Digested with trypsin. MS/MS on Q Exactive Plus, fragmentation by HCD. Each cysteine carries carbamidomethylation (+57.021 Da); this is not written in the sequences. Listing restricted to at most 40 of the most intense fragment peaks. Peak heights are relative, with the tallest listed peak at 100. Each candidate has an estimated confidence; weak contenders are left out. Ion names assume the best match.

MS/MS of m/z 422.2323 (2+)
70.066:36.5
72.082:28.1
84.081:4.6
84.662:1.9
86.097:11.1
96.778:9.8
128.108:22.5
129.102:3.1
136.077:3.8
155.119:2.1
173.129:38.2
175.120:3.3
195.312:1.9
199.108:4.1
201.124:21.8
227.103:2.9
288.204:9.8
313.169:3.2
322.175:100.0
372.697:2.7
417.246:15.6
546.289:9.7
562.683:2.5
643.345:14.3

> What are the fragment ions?
y1 175.120 | y2 288.204 | y3 417.246 | y4 546.289 | y5 643.345 | y5 2+ 322.175 | y6 2+ 372.697 | b2 201.124 | y5-H2O 2+ 313.169 | a2 173.129 | internal TP 199.108 | internal PE 227.103 | imm P 70.066 | imm V 72.082 | imm L/I 86.097

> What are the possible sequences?
VTPEELR
Confidence: firm

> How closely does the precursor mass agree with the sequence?
Taking 422.2322 as the calculated m/z, the error equals +0.3 ppm.

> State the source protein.
Protein YukE (yukE, C0SP85, Bacillus subtilis), residues 7 to 13.

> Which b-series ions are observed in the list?
b2.

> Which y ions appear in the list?
y1, y2, y3, y4, y5 and y6.